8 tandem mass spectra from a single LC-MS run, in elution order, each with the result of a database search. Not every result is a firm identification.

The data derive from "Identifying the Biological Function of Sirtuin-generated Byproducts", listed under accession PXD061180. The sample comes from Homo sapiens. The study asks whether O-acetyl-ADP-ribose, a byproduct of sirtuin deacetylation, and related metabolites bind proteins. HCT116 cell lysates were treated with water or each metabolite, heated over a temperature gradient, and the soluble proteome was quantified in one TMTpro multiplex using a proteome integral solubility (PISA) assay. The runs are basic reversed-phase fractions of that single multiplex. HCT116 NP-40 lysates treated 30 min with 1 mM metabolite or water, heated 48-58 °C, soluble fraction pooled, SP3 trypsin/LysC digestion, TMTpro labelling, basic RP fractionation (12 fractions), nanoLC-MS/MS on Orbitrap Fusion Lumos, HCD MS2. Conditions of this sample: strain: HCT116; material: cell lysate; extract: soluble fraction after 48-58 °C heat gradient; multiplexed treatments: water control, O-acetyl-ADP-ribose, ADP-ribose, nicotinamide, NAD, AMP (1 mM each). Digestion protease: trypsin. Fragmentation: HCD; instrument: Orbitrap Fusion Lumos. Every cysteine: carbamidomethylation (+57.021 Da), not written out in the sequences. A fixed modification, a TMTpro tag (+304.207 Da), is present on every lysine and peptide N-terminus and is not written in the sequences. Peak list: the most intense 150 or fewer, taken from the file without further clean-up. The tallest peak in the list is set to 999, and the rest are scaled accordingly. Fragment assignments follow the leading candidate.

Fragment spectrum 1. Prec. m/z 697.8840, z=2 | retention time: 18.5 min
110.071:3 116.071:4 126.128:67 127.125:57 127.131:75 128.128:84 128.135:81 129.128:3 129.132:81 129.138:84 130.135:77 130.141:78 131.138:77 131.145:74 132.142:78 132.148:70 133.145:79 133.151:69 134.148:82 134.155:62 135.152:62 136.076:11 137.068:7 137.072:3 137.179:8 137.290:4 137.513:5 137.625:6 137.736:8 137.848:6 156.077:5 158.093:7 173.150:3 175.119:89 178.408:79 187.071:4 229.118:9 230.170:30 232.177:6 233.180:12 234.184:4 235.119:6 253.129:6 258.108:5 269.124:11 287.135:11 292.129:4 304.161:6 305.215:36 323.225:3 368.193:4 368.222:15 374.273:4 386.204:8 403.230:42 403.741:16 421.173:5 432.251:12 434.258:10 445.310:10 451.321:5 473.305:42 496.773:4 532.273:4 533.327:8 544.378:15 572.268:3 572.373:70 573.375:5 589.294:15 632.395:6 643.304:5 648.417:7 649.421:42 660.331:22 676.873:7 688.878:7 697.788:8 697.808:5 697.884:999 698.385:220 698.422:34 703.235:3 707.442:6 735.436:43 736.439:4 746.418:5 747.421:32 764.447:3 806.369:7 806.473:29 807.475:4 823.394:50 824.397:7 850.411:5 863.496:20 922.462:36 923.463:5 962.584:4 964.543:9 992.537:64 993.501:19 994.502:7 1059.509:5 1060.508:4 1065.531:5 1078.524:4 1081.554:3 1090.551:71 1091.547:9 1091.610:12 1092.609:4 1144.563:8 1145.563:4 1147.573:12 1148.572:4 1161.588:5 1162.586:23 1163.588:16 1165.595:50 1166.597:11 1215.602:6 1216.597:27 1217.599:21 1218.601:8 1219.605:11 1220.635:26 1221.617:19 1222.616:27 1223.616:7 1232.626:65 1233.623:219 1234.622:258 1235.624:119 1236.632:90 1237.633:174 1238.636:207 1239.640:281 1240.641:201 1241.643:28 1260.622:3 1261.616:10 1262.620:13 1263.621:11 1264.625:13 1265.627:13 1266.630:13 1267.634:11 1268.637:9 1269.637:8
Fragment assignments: 126.128 is tag reporter | 127.125 is tag reporter | 127.131 is tag reporter | 128.128 is tag reporter | 128.135 is tag reporter | 129.128 is tag reporter | 129.132 is tag reporter | 129.138 is tag reporter | 130.135 is tag reporter | 130.141 is tag reporter | 131.138 is tag reporter | 131.145 is tag reporter | 132.142 is tag reporter | 132.148 is tag reporter | 133.145 is tag reporter | 133.151 is tag reporter | 134.148 is tag reporter | 134.155 is tag reporter | 135.152 is tag reporter | 136.076 is immonium Y | 158.093 is y1-NH3+ | 175.119 is y1+ | 258.108 is internal AGE | 287.135 is y2-NH3+ | 292.129 is internal YAG | 304.161 is y2+ | 305.215 is intact tag | 374.273 is a1+ | 386.204 is y3-NH3+ | 403.230 is y3+ | 421.173 is internal YAGE | 445.310 is a2+ | 473.305 is b2+ | 532.273 is y4+ | 544.378 is a3+ | 572.268 is y5-NH3+ | 572.373 is b3+ | 573.375 is b3+ isotope | 589.294 is y5+ | 643.304 is y6-NH3+ | 660.331 is y6+ | 688.878 is p-H2O++ | 697.884 is p++ | 698.385 is p++ isotope | 707.442 is a4+ | 735.436 is b4+ | 736.439 is b4+ isotope | 806.369 is y7-NH3+ | 806.473 is b5+ | 807.475 is b5+ isotope | 823.394 is y7+ | 824.397 is y7+ isotope | 863.496 is b6+ | 922.462 is y8+ | 923.463 is y8+ isotope | 964.543 is a7+ | 992.537 is b7+ | 993.501 is y9+ | 994.502 is y9+ isotope | 1091.610 is b8+ | 1092.609 is b8+ isotope
Call: PAVYAGEVER - 99%
Precursor mass error: +0.6 ppm; Cleavages seen: 9 of 9; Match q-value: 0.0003; Species: Homo sapiens; Order not shown by the fragments: none

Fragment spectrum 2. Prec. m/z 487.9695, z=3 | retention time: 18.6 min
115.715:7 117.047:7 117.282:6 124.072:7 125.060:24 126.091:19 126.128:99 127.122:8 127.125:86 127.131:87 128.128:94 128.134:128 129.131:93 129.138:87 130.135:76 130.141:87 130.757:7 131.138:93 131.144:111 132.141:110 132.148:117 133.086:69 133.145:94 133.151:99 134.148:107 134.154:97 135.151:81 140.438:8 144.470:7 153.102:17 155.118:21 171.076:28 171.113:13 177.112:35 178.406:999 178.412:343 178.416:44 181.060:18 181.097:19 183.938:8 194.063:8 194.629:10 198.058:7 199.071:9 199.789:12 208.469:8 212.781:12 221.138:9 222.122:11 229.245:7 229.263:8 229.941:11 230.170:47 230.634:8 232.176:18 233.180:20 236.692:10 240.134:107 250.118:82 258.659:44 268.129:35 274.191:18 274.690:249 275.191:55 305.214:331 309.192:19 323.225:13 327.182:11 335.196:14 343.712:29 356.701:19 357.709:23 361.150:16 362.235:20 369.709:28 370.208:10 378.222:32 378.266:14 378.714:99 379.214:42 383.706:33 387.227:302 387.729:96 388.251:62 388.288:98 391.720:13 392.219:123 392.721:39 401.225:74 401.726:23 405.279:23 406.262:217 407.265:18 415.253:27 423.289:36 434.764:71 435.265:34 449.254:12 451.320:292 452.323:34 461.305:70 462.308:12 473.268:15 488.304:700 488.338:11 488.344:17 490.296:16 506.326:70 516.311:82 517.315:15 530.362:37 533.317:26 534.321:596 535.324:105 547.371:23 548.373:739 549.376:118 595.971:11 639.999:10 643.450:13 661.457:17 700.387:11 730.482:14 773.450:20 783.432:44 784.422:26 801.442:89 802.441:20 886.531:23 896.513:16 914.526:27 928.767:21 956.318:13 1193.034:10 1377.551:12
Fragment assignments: 126.128 is tag reporter | 127.122 is tag reporter | 127.125 is tag reporter | 127.131 is tag reporter | 128.128 is tag reporter | 128.134 is tag reporter | 129.131 is tag reporter | 129.138 is tag reporter | 130.135 is tag reporter | 130.141 is tag reporter | 131.138 is tag reporter | 131.144 is tag reporter | 132.141 is tag reporter | 132.148 is tag reporter | 133.145 is tag reporter | 133.151 is tag reporter | 134.148 is tag reporter | 134.154 is tag reporter | 135.151 is tag reporter | 250.118 is internal PT[-18.0106]S-H2O | 268.129 is internal PT[-18.0106]S | 274.690 is y2++ | 275.191 is y2++ isotope | 305.214 is intact tag | 378.266 is a1+ | 406.262 is b1+ | 407.265 is b1+ isotope | 451.320 is y1+ | 452.323 is y1+ isotope | 506.326 is a2+ | 516.311 is b2-H2O+ | 517.315 is b2-H2O+ isotope | 530.362 is y2-H2O+ | 534.321 is b2+ | 535.324 is b2+ isotope | 548.373 is y2+ | 549.376 is y2+ isotope | 643.450 is y3-H2O+ | 661.457 is y3+ | 730.482 is y4-H2O+ | 773.450 is a5+ | 783.432 is b5-H2O+ | 784.422 is b5-NH3+ | 801.442 is b5+ | 802.441 is b5+ isotope | 886.531 is a6+ | 896.513 is b6-H2O+ | 914.526 is b6+
Call: TQPT[-18.0106]SLPK - 70%; TQPTS[-18.0106]LPK - 20%
Too few site-determining ions to place the modification firmly.
Species: Homo sapiens

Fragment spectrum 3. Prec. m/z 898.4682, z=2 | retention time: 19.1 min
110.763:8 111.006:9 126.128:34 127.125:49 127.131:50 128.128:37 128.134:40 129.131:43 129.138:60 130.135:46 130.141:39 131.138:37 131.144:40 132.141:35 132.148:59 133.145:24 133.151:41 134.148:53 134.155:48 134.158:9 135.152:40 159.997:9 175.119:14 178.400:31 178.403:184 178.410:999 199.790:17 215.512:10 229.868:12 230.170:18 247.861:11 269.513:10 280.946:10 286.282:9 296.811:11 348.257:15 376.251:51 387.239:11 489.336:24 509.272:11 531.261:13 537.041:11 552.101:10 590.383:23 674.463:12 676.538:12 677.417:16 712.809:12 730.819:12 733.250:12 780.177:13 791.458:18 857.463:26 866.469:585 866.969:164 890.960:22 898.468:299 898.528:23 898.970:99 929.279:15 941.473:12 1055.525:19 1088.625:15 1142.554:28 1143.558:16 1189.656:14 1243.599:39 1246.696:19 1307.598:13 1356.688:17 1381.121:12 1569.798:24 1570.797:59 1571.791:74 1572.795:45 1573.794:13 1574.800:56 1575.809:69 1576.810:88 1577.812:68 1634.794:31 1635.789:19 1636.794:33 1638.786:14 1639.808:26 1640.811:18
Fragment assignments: 126.128 is tag reporter | 127.125 is tag reporter | 127.131 is tag reporter | 128.128 is tag reporter | 128.134 is tag reporter | 129.131 is tag reporter | 129.138 is tag reporter | 130.135 is tag reporter | 130.141 is tag reporter | 131.138 is tag reporter | 131.144 is tag reporter | 132.141 is tag reporter | 132.148 is tag reporter | 133.145 is tag reporter | 133.151 is tag reporter | 134.148 is tag reporter | 134.155 is tag reporter | 134.158 is tag reporter | 135.152 is tag reporter | 175.119 is y1+ | 348.257 is a1+ | 376.251 is b1+ | 489.336 is b2+ | 590.383 is b3+ | 677.417 is b4+ | 791.458 is b6+ | 866.469 is p-CH4SO++ | 866.969 is p-CH4SO++ isotope | 898.468 is p++ | 898.970 is p++ isotope | 941.473 is y10-CH4SO+ | 1055.525 is y12-CH4SO+ | 1088.625 is b9+ | 1142.554 is y13-CH4SO+ | 1143.558 is y13-CH4SO+ isotope | 1243.599 is y14-CH4SO+ | 1246.696 is b11+ | 1307.598 is y14+ | 1356.688 is y15-CH4SO+
Call: ALTSGGPSLSAM[+15.9949]GNGR - 90%
Precursor mass error: -0.0 ppm; Cleavages seen: 8 of 15; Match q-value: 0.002; Species: Homo sapiens; Cleavage: one end was not made by the enzyme; Order not shown by the fragments: P7-L9, S10-A11, M12-G15

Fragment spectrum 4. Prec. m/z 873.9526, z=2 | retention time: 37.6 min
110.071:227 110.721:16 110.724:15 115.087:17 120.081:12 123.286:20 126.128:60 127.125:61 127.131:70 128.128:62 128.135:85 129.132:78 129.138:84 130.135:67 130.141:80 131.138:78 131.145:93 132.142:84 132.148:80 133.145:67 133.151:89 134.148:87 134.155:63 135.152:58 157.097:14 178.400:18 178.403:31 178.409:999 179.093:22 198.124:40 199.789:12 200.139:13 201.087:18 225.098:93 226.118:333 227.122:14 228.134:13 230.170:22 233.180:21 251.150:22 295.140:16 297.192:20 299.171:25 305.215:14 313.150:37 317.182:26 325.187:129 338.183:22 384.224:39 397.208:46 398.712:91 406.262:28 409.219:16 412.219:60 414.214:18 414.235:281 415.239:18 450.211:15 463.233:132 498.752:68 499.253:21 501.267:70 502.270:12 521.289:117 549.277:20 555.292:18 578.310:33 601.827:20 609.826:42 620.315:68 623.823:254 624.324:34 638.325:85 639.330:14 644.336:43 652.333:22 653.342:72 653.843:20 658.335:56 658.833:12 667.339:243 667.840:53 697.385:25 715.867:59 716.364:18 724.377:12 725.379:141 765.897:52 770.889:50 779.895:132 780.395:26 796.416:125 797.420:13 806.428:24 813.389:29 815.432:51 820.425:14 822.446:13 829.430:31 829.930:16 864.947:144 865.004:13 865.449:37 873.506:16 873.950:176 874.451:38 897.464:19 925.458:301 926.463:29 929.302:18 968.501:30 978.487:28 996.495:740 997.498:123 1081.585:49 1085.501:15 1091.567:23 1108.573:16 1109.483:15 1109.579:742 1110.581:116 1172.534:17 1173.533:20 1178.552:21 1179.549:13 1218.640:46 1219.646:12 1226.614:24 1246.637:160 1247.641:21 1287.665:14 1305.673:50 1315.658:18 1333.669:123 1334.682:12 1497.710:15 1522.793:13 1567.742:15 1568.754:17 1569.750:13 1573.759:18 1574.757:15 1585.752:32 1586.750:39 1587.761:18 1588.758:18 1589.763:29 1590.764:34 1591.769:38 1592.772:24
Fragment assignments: 110.071 is immonium H | 120.081 is immonium F | 126.128 is tag reporter | 127.125 is tag reporter | 127.131 is tag reporter | 128.128 is tag reporter | 128.135 is tag reporter | 129.132 is tag reporter | 129.138 is tag reporter | 130.135 is tag reporter | 130.141 is tag reporter | 131.138 is tag reporter | 131.145 is tag reporter | 132.142 is tag reporter | 132.148 is tag reporter | 133.145 is tag reporter | 133.151 is tag reporter | 134.148 is tag reporter | 134.155 is tag reporter | 135.152 is tag reporter | 198.124 is internal PQ-CO | 200.139 is internal QV-CO | 201.087 is internal AE | 225.098 is internal HS | 226.118 is internal PQ | 227.122 is internal PQ isotope | 228.134 is internal QV | 251.150 is internal IH | 295.140 is internal SPQ-H2O | 299.171 is y3-H2O+ | 305.215 is intact tag | 313.150 is internal SPQ | 317.182 is y3+ | 325.187 is internal PQV | 338.183 is internal IHS | 397.208 is y4-NH3+ | 406.262 is b1+ | 409.219 is internal AIHS | 412.219 is internal SPQV | 414.235 is y4+ | 415.239 is y4+ isotope | 450.211 is internal HSPQ | 501.267 is y5+ | 502.270 is y5+ isotope | 521.289 is b2+ | 578.310 is b3+ | 620.315 is y6-H2O+ | 623.823 is b9++ | 624.324 is b9++ isotope | 638.325 is y6+ | 639.330 is y6+ isotope | 658.335 is b10-H2O++ | 658.833 is b10-H2O++ isotope | 667.339 is b10++ | 667.840 is b10++ isotope | 697.385 is a4+ | 715.867 is b11++ | 716.364 is b11++ isotope | 725.379 is b4+ | 770.889 is b12-H2O++ | 779.895 is b12++ | 780.395 is b12++ isotope | 796.416 is b5+ | 797.420 is b5+ isotope | 820.425 is b13-H2O++ | 822.446 is y8+ | 829.430 is b13++ | 829.930 is b13++ isotope | 864.947 is p-H2O++ | 865.449 is p-H2O++ isotope | 873.950 is p++ | 874.451 is p++ isotope | 897.464 is a6+ | 925.458 is b6+ | 926.463 is b6+ isotope | 968.501 is a7+ | 978.487 is b7-H2O+ | 996.495 is b7+ | 997.498 is b7+ isotope | 1081.585 is a8+ | 1091.567 is b8-H2O+ | 1109.579 is b8+ | 1110.581 is b8+ isotope | 1218.640 is a9+ | 1219.646 is a9+ isotope | 1226.614 is y12+ | 1246.637 is b9+ | 1247.641 is b9+ isotope | 1305.673 is a10+ | 1315.658 is b10-H2O+ | 1333.669 is b10+ | 1334.682 is b10+ isotope
Call: TDGFAEAIHSPQVA - 99%
Precursor mass error: -0.1 ppm; Cleavages seen: 13 of 13; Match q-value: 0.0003; Species: Homo sapiens; Cleavage: one end was not made by the enzyme; Order not shown by the fragments: none

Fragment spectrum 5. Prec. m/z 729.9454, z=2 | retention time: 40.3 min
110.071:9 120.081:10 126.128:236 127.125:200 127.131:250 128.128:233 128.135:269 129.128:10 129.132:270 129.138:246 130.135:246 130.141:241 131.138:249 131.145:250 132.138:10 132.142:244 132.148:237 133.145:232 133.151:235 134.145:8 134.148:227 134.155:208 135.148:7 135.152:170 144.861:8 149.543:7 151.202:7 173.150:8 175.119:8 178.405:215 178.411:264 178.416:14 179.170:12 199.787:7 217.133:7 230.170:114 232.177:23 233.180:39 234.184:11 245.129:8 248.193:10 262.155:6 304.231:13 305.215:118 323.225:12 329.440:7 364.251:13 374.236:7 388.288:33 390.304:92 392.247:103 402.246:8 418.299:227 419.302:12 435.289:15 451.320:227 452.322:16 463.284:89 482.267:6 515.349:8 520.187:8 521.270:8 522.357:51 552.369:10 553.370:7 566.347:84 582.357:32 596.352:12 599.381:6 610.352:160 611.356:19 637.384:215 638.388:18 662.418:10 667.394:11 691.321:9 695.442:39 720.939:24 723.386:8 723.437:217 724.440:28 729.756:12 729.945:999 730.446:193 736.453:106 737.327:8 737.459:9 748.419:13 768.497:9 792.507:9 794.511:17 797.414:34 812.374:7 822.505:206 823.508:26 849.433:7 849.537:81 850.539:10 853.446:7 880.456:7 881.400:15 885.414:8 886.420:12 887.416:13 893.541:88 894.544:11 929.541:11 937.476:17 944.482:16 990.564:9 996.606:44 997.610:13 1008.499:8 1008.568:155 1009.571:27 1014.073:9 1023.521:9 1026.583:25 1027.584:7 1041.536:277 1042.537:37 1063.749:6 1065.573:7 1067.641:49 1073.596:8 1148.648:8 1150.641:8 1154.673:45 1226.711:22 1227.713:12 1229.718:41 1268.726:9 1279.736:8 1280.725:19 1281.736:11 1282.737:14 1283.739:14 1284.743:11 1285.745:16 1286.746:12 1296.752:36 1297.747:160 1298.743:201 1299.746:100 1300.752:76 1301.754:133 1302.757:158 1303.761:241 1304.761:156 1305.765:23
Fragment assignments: 120.081 is immonium F | 126.128 is tag reporter | 127.125 is tag reporter | 127.131 is tag reporter | 128.128 is tag reporter | 128.135 is tag reporter | 129.128 is tag reporter | 129.132 is tag reporter | 129.138 is tag reporter | 130.135 is tag reporter | 130.141 is tag reporter | 131.138 is tag reporter | 131.145 is tag reporter | 132.138 is tag reporter | 132.142 is tag reporter | 132.148 is tag reporter | 133.145 is tag reporter | 133.151 is tag reporter | 134.145 is tag reporter | 134.148 is tag reporter | 134.155 is tag reporter | 135.148 is tag reporter | 135.152 is tag reporter | 305.215 is intact tag | 364.251 is a1+ | 392.247 is b1+ | 435.289 is a2+ | 451.320 is y1+ | 452.322 is y1+ isotope | 463.284 is b2+ | 566.347 is y2+ | 582.357 is a3+ | 610.352 is b3+ | 611.356 is b3+ isotope | 637.384 is y3+ | 638.388 is y3+ isotope | 695.442 is a4+ | 720.939 is p-H2O++ | 723.437 is b4+ | 724.440 is b4+ isotope | 729.945 is p++ | 730.446 is p++ isotope | 736.453 is y4+ | 737.459 is y4+ isotope | 794.511 is a5+ | 822.505 is b5+ | 823.508 is b5+ isotope | 849.537 is y5+ | 850.539 is y5+ isotope | 893.541 is b6+ | 894.544 is b6+ isotope | 990.564 is b7-H2O+ | 996.606 is y6+ | 997.610 is y6+ isotope | 1008.568 is b7+ | 1009.571 is b7+ isotope | 1067.641 is y7+
Call: SAFLVADK - 99%
Precursor mass error: +1.6 ppm; Cleavages seen: 7 of 7; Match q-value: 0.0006; Species: Homo sapiens; Cleavage: one end was not made by the enzyme; Order not shown by the fragments: none

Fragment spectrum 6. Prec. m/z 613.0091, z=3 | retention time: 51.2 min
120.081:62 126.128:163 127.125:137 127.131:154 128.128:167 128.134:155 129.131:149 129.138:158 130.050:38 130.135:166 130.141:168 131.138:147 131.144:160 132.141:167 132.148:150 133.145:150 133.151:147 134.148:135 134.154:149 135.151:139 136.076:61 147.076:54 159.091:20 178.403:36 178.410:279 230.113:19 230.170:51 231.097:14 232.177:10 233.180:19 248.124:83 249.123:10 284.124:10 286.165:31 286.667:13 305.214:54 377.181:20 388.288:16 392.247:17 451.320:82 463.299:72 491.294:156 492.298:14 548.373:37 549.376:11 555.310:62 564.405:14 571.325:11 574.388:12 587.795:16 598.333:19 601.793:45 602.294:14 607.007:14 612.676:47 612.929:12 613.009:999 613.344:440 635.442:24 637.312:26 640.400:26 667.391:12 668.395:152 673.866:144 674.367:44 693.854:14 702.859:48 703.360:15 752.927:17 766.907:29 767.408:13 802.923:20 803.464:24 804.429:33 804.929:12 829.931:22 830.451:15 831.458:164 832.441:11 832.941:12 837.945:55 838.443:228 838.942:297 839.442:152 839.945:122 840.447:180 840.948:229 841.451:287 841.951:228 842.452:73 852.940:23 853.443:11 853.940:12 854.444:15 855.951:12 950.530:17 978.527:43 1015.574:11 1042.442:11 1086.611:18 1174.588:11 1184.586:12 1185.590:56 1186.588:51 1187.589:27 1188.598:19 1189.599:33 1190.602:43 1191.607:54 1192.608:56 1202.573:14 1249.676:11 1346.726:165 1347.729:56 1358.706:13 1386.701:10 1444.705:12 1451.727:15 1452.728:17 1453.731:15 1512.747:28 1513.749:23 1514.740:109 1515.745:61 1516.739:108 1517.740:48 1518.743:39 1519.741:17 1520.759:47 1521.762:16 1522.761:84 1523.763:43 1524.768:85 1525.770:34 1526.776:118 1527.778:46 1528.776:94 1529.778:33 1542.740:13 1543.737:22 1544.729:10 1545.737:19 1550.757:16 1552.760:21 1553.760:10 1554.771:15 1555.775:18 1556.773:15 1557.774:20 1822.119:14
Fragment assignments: 126.128 is tag reporter | 127.125 is tag reporter | 127.131 is tag reporter | 128.128 is tag reporter | 128.134 is tag reporter | 129.131 is tag reporter | 129.138 is tag reporter | 130.135 is tag reporter | 130.141 is tag reporter | 131.138 is tag reporter | 131.144 is tag reporter | 132.141 is tag reporter | 132.148 is tag reporter | 133.145 is tag reporter | 133.151 is tag reporter | 134.148 is tag reporter | 134.154 is tag reporter | 135.151 is tag reporter | 136.076 is immonium Y | 159.091 is immonium W | 305.214 is intact tag | 451.320 is y1+ | 463.299 is a1+ | 491.294 is b1+ | 492.298 is b1+ isotope | 564.405 is y2+ | 607.007 is p-H2O+++ | 613.009 is p+++ | 613.344 is p+++ isotope | 635.442 is y3+ | 673.866 is y10++ | 674.367 is y10++ isotope | 1015.574 is y7+ | 1086.611 is y8+ | 1174.588 is a8+ | 1202.573 is b8+ | 1249.676 is y9+ | 1346.726 is y10+ | 1347.729 is y10+ isotope | 1358.706 is a10+ | 1386.701 is b10+
Call: WPYAGTAEAIK, carrying a sodium ion in place of a proton (+21.982 Da) at an undetermined site - 90%
Species: Homo sapiens

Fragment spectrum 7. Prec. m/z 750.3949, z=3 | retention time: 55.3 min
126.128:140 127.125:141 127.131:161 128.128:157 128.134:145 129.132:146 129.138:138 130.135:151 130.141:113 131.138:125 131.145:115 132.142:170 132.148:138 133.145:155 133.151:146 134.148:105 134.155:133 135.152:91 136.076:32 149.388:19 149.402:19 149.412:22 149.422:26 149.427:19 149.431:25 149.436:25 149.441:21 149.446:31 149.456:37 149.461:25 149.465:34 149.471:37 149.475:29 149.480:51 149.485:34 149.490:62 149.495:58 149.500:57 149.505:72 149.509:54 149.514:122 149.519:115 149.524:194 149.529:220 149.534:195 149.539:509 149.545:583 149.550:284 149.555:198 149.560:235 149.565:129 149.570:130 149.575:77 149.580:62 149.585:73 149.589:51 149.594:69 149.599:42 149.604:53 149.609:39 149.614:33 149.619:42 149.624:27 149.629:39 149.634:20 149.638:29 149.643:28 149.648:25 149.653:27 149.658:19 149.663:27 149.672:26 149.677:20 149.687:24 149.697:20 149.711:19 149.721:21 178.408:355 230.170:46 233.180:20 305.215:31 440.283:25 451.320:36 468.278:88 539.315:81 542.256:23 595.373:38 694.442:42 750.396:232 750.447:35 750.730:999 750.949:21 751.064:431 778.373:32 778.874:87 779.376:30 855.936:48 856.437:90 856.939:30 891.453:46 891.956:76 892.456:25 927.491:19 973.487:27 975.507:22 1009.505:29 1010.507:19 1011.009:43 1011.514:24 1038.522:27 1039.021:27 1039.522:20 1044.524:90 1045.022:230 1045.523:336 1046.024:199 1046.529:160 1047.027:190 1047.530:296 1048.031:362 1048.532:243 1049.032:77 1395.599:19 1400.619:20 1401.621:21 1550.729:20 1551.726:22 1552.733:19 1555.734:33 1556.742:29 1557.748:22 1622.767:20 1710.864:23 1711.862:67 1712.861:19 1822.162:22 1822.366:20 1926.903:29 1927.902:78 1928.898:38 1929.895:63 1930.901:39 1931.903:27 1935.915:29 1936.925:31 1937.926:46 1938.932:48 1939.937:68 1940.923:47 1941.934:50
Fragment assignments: 126.128 is tag reporter | 127.125 is tag reporter | 127.131 is tag reporter | 128.128 is tag reporter | 128.134 is tag reporter | 129.132 is tag reporter | 129.138 is tag reporter | 130.135 is tag reporter | 130.141 is tag reporter | 131.138 is tag reporter | 131.145 is tag reporter | 132.142 is tag reporter | 132.148 is tag reporter | 133.145 is tag reporter | 133.151 is tag reporter | 134.148 is tag reporter | 134.155 is tag reporter | 135.152 is tag reporter | 136.076 is immonium Y | 305.215 is intact tag | 440.283 is a1+ | 451.320 is y1+ | 468.278 is b1+ | 539.315 is b2+ | 595.373 is y3+ | 694.442 is y4+ | 750.396 is p+++ | 855.936 is y14++ | 856.437 is y14++ isotope | 856.939 is y14++ 2nd isotope | 891.453 is y15++ | 891.956 is y15++ isotope | 892.456 is y15++ 2nd isotope | 927.491 is b6+ | 975.507 is y7+ | 1555.734 is b12+ | 1556.742 is b12+ isotope | 1557.748 is b12+ 2nd isotope | 1710.864 is y14+
Call: YAPSGFYIASGDVSGK with a sodium ion in place of a proton (+21.982 Da) (unlocalised) - 40%

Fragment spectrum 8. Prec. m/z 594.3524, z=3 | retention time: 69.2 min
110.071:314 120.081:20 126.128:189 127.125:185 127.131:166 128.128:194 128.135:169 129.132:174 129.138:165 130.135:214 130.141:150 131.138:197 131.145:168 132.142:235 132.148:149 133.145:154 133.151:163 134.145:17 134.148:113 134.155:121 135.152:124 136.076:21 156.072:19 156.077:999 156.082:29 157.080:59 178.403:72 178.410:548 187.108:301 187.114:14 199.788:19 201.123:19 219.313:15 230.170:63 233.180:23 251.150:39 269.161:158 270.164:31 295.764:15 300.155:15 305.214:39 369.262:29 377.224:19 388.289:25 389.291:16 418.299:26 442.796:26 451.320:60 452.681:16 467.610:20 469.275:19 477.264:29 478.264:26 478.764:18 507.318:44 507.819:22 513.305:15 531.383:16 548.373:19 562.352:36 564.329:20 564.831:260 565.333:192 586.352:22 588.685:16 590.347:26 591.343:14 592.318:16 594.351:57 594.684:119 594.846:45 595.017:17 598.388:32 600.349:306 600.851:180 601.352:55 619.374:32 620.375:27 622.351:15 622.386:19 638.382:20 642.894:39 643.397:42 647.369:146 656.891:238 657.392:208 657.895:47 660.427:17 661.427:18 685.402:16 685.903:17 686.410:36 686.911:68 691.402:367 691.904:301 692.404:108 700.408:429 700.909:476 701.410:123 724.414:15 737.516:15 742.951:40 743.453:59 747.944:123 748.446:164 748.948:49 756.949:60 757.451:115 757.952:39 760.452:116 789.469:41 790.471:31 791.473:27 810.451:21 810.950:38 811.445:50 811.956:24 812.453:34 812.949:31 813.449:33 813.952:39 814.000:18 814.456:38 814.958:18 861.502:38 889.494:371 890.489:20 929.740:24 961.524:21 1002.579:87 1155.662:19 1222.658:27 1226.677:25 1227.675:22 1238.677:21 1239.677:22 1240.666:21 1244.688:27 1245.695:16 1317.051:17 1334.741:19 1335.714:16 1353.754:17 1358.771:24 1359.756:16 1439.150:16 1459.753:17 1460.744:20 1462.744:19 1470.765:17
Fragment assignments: 110.071 is immonium H | 120.081 is immonium F | 126.128 is tag reporter | 127.125 is tag reporter | 127.131 is tag reporter | 128.128 is tag reporter | 128.135 is tag reporter | 129.132 is tag reporter | 129.138 is tag reporter | 130.135 is tag reporter | 130.141 is tag reporter | 131.138 is tag reporter | 131.145 is tag reporter | 132.142 is tag reporter | 132.148 is tag reporter | 133.145 is tag reporter | 133.151 is tag reporter | 134.145 is tag reporter | 134.148 is tag reporter | 134.155 is tag reporter | 135.152 is tag reporter | 156.077 is y1+ | 157.080 is y1+ isotope | 201.123 is internal LS | 251.150 is y2-H2O+ | 269.161 is y2+ | 270.164 is y2+ isotope | 300.155 is internal DAL | 305.214 is intact tag | 369.262 is b1++ | 442.796 is b2++ | 469.275 is y4+ | 507.318 is b3++ | 507.819 is b3++ isotope | 564.831 is b4++ | 565.333 is b4++ isotope | 591.343 is b5-H2O++ | 594.351 is p+++ | 594.684 is p+++ isotope | 595.017 is p+++ 2nd isotope | 600.349 is b5++ | 600.851 is b5++ isotope | 601.352 is b5++ 2nd isotope | 656.891 is b6++ | 657.392 is b6++ isotope | 657.895 is b6++ 2nd isotope | 691.402 is b7-H2O++ | 691.904 is b7-H2O++ isotope | 692.404 is b7-H2O++ 2nd isotope | 700.408 is b7++ | 700.909 is b7++ isotope | 701.410 is b7++ 2nd isotope | 737.516 is b1+ | 747.944 is b8-H2O++ | 748.446 is b8-H2O++ isotope | 748.948 is b8-H2O++ 2nd isotope | 756.949 is b8++
Call: KFEDALSLIH - 99%
Precursor mass error: -1.5 ppm; Cleavages seen: 9 of 9; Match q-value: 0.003; Species: Homo sapiens; Cleavage: one end was not made by the enzyme; Order not shown by the fragments: none